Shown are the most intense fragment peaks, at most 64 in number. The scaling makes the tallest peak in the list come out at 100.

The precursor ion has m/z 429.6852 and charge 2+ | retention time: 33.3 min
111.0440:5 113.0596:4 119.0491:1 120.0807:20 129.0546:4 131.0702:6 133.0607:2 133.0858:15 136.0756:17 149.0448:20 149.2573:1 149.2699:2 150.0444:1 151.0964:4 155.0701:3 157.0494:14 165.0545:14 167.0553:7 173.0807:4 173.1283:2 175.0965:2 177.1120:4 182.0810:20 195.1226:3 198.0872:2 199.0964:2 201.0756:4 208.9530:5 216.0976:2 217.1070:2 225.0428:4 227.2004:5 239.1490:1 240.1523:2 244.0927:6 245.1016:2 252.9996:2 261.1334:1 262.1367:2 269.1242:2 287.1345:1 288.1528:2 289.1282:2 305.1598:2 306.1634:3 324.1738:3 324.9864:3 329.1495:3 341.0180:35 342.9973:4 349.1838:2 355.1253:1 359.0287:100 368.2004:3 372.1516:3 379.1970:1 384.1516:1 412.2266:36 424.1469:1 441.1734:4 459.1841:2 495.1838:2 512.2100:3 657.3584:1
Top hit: DQQSAFY
Confidence: 65%
Peak annotations: 182.0810 -> y1; 329.1495 -> y2; 244.0927 -> b2; 372.1516 -> b3; 459.1841 -> b4; 355.1253 -> b3-NH3; 441.1734 -> b4-H2O; 512.2100 -> b5-H2O; 216.0976 -> a2; 120.0807 -> imm(F); 136.0756 -> imm(Y)

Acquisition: Sample origin: Mus musculus. Recorded for this sample: strain: CM+ leukemia cells (Cbfb+/56M, Mx1-Cre+), mixed C57BL/6;129S background; material: leukemia cells, nuclear lysate; health: acute myeloid leukemia; treatment: vehicle (DMSO); time: 24 h; extract: anti-RUNX1 immunoprecipitation. Enzyme used for proteolysis: trypsin. Fragment spectra were generated by HCD and measured on Orbitrap Fusion Lumos.